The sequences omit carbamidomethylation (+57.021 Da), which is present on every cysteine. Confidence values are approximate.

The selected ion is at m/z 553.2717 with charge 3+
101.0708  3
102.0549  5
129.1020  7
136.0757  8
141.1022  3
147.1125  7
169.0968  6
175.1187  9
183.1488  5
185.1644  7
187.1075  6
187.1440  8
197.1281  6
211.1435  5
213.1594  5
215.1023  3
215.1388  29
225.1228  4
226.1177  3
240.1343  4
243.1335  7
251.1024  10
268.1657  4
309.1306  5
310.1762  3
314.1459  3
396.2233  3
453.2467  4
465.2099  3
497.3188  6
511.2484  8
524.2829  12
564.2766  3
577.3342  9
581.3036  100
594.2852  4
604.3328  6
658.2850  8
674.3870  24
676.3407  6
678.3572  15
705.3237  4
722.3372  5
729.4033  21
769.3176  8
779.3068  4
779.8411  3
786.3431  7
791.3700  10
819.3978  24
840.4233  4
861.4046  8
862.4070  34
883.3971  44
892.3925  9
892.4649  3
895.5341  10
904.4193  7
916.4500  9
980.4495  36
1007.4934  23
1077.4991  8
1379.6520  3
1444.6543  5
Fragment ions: 147.11 is y1; 310.18 is y2; 511.25 is y4; 658.29 is y5; 786.34 is y6; 883.40 is y7; 980.45 is y8; 1077.50 is y9; 169.10 is b2; 240.13 is b3; 524.28 is b6; 581.30 is b7; 678.36 is b8; 129.10 is y1-H2O; 594.29 is y5-CH4SO; 769.32 is y6-NH3; 819.40 is y7-CH4SO; 916.45 is y8-CH4SO; 564.28 is b7-NH3; 141.10 is a2; 226.12 is internal PQ; 268.17 is internal PAV; 396.22 is internal PAVQ; 453.25 is internal PAVQG; 101.07 is Imm-Q; 136.08 is Imm-Y
Top candidate: APAVQGGPPPQM[Oxidation]SNYK (very high, 98%)
Modified residues: oxidation on M12; Formula: C72H112N20O23S; Precursor error: +0.2 ppm; Bonds covered: 11 of 15; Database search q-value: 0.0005; Source protein: Zinc finger CCCH domain-containing protein 14-like (LOC104229703, A0A1U7WTR3); Position in protein: 246-261; Stretches of unproven order: A1-P2, V4-G6, S13-N14

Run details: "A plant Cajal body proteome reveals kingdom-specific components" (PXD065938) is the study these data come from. The sample originates from Nicotiana benthamiana. Sample conditions: material: leaf nuclear fractions and isolated Cajal bodies; extract: fluorescence-activated sorted nuclei and particles, crosslink reversed; method: label-free, Orbitrap Exploris 480, top20 HCD; pooled peak list. Digestion protease: trypsin. Processing: isotope clusters collapsed and converted to charge 1; other peaks left as measured.